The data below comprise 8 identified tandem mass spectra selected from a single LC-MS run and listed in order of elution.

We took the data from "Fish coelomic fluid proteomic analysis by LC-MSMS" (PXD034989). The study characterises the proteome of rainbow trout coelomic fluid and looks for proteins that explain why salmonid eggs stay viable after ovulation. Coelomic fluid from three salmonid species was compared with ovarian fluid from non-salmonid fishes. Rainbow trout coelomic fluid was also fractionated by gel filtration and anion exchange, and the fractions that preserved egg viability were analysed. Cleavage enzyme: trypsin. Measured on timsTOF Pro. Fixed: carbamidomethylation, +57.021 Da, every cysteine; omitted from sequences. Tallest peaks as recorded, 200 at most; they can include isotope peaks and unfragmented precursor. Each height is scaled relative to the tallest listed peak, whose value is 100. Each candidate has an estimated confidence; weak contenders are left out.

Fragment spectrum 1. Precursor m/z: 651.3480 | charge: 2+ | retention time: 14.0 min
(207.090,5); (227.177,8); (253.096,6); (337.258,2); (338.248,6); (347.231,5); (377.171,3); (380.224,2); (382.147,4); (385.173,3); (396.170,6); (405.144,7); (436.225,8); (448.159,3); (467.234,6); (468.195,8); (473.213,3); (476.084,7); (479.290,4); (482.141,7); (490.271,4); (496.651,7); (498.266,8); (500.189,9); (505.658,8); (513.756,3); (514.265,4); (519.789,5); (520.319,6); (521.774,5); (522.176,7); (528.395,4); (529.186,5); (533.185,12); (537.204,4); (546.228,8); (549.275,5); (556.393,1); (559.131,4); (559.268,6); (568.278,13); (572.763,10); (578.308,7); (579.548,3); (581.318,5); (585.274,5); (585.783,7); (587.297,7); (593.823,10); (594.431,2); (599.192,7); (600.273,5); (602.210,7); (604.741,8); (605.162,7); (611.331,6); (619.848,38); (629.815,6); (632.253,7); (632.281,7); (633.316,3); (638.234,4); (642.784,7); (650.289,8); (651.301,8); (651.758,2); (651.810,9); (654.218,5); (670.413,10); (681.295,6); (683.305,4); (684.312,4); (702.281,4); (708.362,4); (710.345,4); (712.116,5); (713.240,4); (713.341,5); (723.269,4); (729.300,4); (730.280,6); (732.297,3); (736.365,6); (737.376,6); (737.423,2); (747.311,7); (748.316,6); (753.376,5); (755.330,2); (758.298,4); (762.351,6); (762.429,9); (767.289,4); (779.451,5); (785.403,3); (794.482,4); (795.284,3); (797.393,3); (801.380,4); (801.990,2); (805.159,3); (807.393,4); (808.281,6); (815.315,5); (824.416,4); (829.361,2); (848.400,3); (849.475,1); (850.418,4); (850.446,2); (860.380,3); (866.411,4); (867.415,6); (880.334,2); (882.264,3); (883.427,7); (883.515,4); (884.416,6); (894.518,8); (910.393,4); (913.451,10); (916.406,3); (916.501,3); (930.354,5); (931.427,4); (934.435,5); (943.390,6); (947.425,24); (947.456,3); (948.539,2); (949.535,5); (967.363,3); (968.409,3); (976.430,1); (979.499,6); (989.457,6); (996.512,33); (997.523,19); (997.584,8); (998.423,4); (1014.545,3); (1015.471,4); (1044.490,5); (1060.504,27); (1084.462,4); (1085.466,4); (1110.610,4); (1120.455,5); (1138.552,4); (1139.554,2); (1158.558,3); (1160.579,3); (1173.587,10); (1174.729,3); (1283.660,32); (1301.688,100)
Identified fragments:
632.281,y5
747.311,y6 +D
860.380,y7 +L
947.425,y8 +S
1060.504,y9 +L
1173.587,y10 +L
587.297,y10²⁺
670.413,b6
467.234,y4-H2O
683.305,y6-CH4SO
729.300,y6-H2O
730.280,y6-NH3
883.427,y8-CH4SO
996.512,y9-CH4SO
337.258,b3-H2O
338.248,b3-NH3
1138.552,b10-NH3
1301.688,p
748.316,y6 13C
997.523,y9-CH4SO 13C
1139.554,b10-NH3 13C
Proposed peptides: {"KLLSLDM(ox)SHNK": "90%"}
Monoisotopic mass: 1300.6809 Da
Error: +0.4 ppm
Matched intensity: 29%
Order not shown by the fragments: M7-K11

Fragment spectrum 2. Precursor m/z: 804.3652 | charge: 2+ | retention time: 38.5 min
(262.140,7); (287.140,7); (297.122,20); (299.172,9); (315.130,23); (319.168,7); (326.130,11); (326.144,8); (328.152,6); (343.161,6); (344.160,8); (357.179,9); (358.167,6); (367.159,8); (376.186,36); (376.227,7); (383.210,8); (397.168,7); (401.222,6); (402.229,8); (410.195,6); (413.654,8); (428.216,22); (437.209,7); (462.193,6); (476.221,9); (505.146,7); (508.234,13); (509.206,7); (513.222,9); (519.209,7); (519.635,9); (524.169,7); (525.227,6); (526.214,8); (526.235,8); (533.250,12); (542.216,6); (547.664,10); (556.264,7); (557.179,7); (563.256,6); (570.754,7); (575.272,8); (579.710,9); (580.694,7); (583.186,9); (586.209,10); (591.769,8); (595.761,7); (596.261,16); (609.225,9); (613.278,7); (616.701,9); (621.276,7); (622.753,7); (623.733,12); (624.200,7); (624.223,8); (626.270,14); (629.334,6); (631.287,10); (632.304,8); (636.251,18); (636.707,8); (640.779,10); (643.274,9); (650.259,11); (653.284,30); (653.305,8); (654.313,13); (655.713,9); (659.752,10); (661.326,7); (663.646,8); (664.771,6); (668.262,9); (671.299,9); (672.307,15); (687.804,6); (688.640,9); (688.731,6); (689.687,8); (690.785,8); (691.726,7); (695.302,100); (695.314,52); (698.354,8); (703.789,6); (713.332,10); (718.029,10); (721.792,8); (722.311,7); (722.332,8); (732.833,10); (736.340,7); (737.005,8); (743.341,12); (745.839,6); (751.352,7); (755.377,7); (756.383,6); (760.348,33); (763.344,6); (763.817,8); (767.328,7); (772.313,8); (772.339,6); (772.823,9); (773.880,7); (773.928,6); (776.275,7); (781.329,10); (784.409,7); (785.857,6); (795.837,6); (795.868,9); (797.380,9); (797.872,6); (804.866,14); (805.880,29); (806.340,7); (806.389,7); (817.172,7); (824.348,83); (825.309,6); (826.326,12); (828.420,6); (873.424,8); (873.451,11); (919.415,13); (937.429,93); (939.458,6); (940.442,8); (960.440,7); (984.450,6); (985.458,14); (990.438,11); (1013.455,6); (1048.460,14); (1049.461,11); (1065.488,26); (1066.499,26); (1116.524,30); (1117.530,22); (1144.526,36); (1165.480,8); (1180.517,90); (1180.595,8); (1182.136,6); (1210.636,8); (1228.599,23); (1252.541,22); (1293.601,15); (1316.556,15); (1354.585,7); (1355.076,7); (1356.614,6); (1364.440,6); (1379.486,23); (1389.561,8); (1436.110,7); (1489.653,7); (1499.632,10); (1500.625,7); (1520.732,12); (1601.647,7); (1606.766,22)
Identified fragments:
262.140,y2 +DK
376.186,y4 +GG
695.302,y7 +TM(ox)A
824.348,y8 +E
937.429,y9 +L
1065.488,y10 +Q
533.250,y10²⁺
1180.517,y11 +D
1293.601,y12 +I
315.130,b3 +EAN
428.216,b4 +I
671.299,b6 +DQ
760.348,y8-CH4SO
806.340,y8-H2O
919.415,y9-H2O
1048.460,y10-NH3
1116.524,y11-CH4SO
695.314,y13-H2O²⁺
297.122,b3-H2O
525.227,b5-H2O
526.214,b5-NH3
653.284,b6-H2O
299.172,int ANI
343.161,int NID
357.179,int IDQ
1049.461,y10-NH3 13C
1066.499,y10 13C
1117.530,y11-CH4SO 13C
Proposed peptides: {"EANIDQLETM(ox)AGGDK": "99%"}
Monoisotopic mass: 1606.7145 Da
Error: +0.9 ppm
Matched intensity: 39%
Order not shown by the fragments: E1-N3, T9-A11, D14-K15

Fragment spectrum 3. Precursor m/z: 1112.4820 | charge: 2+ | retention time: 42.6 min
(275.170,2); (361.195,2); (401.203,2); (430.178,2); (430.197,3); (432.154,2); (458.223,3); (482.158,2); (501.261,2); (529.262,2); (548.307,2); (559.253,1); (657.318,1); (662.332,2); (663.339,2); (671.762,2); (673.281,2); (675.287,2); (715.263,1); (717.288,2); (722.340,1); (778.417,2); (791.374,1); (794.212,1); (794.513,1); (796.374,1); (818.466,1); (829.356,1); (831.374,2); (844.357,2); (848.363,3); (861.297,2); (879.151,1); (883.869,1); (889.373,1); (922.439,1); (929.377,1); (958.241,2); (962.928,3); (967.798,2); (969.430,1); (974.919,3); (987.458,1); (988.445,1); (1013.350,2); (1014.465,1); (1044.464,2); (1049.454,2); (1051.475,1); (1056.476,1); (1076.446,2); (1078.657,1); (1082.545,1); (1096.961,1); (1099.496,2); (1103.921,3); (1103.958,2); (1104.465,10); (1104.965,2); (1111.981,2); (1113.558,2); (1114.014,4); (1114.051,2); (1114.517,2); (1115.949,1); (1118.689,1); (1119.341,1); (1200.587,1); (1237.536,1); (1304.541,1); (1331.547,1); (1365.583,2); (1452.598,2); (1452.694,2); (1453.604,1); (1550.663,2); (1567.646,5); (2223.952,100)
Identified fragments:
662.332,y6
791.374,y7 +E
1049.454,y9 +EE
1237.536,y11 +GM
1365.583,y12 +Q
1452.598,y13 +S
1567.646,y14 +D
848.363,y15²⁺ +Q
883.869,y16²⁺ +A
458.223,b5
529.262,b6 +A
657.318,b7 +Q
1044.464,b11
1304.541,b13 +ME
969.430,b10-H2O
1103.958,p-NH3²⁺
2223.952,p
1453.604,y13 13C
Proposed peptides: {"VDSGVAQDSQGMEEEDTLGEK": "90%"}
Monoisotopic mass: 2222.9485 Da
Error: +0.4 ppm
Matched intensity: 55%
Order not shown by the fragments: V1-V5, D16-K21

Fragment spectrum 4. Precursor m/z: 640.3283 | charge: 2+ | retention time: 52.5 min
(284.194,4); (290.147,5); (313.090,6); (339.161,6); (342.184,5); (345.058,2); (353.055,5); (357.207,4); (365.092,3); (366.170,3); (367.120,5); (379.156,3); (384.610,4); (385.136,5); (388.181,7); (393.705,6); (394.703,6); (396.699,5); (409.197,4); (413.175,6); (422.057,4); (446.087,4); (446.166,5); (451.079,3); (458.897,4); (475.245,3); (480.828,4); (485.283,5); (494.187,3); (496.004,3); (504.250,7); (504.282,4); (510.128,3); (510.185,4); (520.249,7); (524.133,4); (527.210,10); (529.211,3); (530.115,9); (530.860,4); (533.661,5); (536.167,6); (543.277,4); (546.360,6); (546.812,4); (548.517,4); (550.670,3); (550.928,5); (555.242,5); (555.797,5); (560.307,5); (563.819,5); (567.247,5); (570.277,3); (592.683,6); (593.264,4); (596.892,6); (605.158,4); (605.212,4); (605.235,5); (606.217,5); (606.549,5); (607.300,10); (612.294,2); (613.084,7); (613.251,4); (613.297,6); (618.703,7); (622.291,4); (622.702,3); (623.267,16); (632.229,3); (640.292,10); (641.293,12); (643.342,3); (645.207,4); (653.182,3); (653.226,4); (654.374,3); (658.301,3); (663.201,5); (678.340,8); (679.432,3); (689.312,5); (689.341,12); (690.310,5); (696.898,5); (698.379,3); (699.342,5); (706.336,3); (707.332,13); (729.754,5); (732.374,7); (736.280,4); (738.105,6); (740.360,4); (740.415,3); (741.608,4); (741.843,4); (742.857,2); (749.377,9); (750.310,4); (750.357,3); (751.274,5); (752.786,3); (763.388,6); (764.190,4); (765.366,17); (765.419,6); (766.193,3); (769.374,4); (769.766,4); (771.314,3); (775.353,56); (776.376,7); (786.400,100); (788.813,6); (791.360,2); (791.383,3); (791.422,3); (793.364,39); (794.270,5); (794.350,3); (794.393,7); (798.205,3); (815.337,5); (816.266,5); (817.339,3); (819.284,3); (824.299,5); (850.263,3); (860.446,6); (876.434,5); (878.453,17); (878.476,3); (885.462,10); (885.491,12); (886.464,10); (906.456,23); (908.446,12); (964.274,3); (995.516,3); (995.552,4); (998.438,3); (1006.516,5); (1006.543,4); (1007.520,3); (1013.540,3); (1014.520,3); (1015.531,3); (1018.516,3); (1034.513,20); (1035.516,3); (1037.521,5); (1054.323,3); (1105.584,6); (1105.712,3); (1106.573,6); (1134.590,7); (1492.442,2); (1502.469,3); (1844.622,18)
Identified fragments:
290.147,y2 +DR
678.340,y6
765.366,y7 +S
878.453,y8 +L
1006.516,y9 +Q
1105.584,y10 +V
689.341,b7
860.446,y8-H2O
1007.520,y9 13C
Proposed peptides: {"SSVQLSSTSLDR": "90%"}
Monoisotopic mass: 1278.6416 Da
Error: +0.4 ppm
Matched intensity: 8%
Order not shown by the fragments: T8-L10, D11-R12

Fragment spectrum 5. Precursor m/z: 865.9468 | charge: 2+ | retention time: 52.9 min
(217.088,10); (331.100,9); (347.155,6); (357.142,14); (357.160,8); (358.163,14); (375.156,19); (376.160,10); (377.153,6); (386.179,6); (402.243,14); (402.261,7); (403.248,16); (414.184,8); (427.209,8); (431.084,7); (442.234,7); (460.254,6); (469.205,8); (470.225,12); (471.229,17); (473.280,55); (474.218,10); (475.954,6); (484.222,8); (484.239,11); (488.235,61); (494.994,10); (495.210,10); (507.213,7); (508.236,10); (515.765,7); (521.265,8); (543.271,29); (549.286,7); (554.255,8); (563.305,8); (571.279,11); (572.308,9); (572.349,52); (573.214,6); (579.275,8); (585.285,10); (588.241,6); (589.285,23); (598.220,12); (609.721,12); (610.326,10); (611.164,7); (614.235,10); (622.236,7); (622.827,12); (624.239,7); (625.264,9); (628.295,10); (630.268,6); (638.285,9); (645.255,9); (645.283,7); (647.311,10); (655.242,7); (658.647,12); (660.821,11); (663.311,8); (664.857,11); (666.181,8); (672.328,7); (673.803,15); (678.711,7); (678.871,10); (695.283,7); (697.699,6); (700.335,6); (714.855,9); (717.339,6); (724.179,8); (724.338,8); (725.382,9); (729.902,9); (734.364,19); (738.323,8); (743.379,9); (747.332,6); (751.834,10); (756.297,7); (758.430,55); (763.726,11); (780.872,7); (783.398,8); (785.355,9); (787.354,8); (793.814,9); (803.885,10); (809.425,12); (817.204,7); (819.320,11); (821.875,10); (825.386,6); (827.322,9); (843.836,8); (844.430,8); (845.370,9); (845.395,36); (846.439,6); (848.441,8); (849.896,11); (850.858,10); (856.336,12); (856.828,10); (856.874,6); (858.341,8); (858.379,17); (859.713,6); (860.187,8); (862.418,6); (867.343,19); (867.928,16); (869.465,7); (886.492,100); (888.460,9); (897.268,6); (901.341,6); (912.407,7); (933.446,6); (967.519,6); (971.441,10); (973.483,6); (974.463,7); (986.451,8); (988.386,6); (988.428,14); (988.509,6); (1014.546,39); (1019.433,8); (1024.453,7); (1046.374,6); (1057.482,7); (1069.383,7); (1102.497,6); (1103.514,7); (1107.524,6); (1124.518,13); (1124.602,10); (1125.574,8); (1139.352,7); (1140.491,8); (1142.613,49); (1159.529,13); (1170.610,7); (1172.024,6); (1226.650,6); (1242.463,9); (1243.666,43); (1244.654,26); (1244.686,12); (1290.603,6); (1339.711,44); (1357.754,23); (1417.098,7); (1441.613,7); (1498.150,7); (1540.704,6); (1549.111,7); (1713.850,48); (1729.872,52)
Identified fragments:
402.243,y3 +QVR
473.280,y4 +A
572.349,y5 +V
758.430,y6 +W
886.492,y7 +Q
1014.546,y8 +Q
1142.613,y9 +Q
1243.666,y10 +T
678.871,y11²⁺ +I
375.156,b4
488.235,b5 +I
589.285,b6 +T
717.339,b7 +Q
845.395,b8 +Q
1159.529,b10 +QW
869.465,y7-NH3
1125.574,y9-NH3
563.305,y9-NH3²⁺
1226.650,y10-NH3
1339.711,y11-NH3
357.142,b4-H2O
470.225,b5-H2O
571.279,b6-H2O
347.155,a4
376.160,b4 13C
Proposed peptides: {"ASDTITQQQWVAQVR": "99%"}
Monoisotopic mass: 1729.8747 Da
Error: +2.5 ppm
Matched intensity: 34%
Order not shown by the fragments: A1-T4, Q13-R15

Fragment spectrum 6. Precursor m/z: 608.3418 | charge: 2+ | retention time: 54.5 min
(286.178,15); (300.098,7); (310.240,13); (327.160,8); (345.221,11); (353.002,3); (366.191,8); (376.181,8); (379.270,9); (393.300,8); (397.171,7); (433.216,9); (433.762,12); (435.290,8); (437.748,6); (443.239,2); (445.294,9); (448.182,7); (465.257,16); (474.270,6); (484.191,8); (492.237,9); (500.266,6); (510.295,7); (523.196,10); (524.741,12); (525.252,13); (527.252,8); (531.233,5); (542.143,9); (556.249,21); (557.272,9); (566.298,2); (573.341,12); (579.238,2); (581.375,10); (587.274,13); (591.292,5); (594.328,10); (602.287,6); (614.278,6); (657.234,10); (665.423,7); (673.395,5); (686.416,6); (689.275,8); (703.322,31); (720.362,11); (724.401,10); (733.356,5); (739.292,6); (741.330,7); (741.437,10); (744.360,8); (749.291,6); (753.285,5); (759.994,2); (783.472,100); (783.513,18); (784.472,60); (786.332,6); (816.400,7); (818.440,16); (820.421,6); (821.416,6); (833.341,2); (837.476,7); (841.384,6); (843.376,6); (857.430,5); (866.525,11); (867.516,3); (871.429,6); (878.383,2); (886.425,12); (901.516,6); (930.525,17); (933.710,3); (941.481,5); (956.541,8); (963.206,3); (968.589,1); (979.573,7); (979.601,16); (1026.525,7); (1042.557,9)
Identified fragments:
345.221,y3 +AVR
474.270,y4 +E
573.341,y5 +V
686.416,y6 +I
783.472,y7 +P
930.525,y8 +M(ox)
286.178,b3 +TAL
433.216,b4 +M(ox)
979.601,y9-CH4SO
724.401,b7-H2O
510.295,int PIVEA
784.472,y7 13C
Proposed peptides: {"TALM(ox)PIVEAVR": "99%"}
Monoisotopic mass: 1214.6693 Da
Error: -0.2 ppm
Matched intensity: 31%
Order not shown by the fragments: T1-L3, A9-R11

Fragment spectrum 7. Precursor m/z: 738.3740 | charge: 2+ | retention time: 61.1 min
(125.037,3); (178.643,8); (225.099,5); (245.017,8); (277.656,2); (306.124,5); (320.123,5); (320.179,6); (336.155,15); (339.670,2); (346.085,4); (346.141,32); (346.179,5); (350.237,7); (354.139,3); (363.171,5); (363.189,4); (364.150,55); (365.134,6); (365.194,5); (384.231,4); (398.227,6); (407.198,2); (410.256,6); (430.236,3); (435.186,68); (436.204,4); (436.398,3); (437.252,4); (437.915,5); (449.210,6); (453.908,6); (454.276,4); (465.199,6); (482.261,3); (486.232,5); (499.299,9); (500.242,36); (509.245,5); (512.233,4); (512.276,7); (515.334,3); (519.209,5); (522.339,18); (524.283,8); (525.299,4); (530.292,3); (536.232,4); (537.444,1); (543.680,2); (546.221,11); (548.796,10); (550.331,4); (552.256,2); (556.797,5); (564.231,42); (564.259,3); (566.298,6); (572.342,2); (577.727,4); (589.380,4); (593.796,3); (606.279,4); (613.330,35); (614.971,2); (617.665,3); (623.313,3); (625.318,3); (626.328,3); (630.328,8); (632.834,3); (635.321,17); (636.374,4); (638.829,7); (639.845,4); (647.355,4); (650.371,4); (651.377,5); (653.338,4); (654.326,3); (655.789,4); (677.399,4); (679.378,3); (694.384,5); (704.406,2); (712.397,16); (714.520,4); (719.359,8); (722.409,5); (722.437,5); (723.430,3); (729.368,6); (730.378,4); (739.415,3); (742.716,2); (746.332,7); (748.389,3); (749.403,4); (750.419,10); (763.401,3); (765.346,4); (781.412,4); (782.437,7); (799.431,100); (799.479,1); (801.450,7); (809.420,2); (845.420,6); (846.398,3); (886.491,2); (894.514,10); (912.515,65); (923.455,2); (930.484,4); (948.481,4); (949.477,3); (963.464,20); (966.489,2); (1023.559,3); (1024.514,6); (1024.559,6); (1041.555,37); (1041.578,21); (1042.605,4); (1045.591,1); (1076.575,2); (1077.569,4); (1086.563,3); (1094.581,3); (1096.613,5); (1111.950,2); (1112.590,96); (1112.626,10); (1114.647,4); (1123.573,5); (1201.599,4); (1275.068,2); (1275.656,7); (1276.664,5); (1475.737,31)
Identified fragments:
363.189,y3 +SEK
500.242,y4 +H
613.330,y5 +L
712.397,y6 +V
799.431,y7 +S
912.515,y8 +L
1041.555,y9 +E
1112.590,y10 +A
556.797,y10²⁺
1275.656,y11 +Y
364.150,b3 +AEY
435.186,b4 +A
564.231,b5 +E
694.384,y6-H2O
781.412,y7-H2O
512.276,y9-H2O²⁺
1094.581,y10-H2O
346.141,b3-H2O
546.221,b5-H2O
746.332,b7-H2O
336.155,a3
536.232,a5
729.368,p-H2O²⁺
1475.737,p
225.099,int HS
354.139,int HSE
437.252,int SVLH
1276.664,y11 13C
Proposed peptides: {"AEYAELSVLHSEK": "99%"}
Monoisotopic mass: 1474.7304 Da
Error: +2.1 ppm
Matched intensity: 57%
Order not shown by the fragments: A1-E2, S11-K13

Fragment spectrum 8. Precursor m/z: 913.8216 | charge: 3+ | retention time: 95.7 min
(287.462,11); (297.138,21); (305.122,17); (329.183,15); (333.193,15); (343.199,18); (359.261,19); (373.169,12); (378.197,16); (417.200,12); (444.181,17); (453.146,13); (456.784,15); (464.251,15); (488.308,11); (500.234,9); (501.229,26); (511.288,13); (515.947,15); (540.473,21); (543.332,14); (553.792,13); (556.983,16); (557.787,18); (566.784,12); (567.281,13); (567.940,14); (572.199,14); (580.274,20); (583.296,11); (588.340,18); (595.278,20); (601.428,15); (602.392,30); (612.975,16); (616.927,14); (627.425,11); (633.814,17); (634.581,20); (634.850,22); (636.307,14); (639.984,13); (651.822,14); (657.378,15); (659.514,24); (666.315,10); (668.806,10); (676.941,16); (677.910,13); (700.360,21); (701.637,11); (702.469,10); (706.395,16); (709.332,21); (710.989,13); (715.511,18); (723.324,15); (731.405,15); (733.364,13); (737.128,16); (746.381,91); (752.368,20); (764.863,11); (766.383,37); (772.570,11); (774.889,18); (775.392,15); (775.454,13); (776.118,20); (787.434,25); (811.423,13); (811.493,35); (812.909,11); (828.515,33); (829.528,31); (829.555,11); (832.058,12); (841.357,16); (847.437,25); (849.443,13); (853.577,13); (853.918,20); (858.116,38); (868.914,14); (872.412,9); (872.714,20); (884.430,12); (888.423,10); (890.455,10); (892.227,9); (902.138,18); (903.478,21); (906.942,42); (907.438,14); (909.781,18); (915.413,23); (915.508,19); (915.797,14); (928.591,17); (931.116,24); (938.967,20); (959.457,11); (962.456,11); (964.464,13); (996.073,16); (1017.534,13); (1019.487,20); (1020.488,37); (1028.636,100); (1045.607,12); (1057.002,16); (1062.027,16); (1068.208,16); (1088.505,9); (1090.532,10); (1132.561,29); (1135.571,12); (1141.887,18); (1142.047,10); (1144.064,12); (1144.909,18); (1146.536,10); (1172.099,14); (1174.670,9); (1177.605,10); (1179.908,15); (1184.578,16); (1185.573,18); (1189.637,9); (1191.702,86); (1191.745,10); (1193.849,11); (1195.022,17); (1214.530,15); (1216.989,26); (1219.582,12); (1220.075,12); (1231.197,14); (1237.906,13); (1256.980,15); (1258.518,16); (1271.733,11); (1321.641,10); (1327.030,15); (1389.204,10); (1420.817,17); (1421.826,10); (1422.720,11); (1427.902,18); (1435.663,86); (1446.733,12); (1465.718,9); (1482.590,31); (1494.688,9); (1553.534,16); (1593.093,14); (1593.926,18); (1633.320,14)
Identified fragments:
359.261,y3 +VIK
488.308,y4 +E
828.515,y7 +QVL
1028.636,y9 +TV
1191.702,y10 +Y
746.381,b6
847.437,b7 +T
962.456,b8 +D
1019.487,b9 +G
1132.561,b10 +L
566.784,b10²⁺
1219.582,b11 +S
1435.663,b13 +TD
774.889,b14²⁺ +I
906.942,b16²⁺ +YT
1020.488,b18²⁺ +VQ
811.493,y7-NH3
1174.670,y10-NH3
1184.578,y21-NH3²⁺
501.229,b9-H2O²⁺
557.787,b10-H2O²⁺
651.822,b12-H2O²⁺
709.332,b13-H2O²⁺
329.183,int TVQ
373.169,int DGLS
417.200,int LSTD
567.281,b10²⁺ 13C
775.392,b14²⁺ 13C
907.438,b16²⁺ 13C
Proposed peptides: {"VRVEDFTDGLSTDIYTVQVLEVIK": "90%"}
Monoisotopic mass: 2738.4378 Da
Error: +1.9 ppm
Matched intensity: 30%
Order not shown by the fragments: V1-F6, T12-D13, V19-L20, V22-K24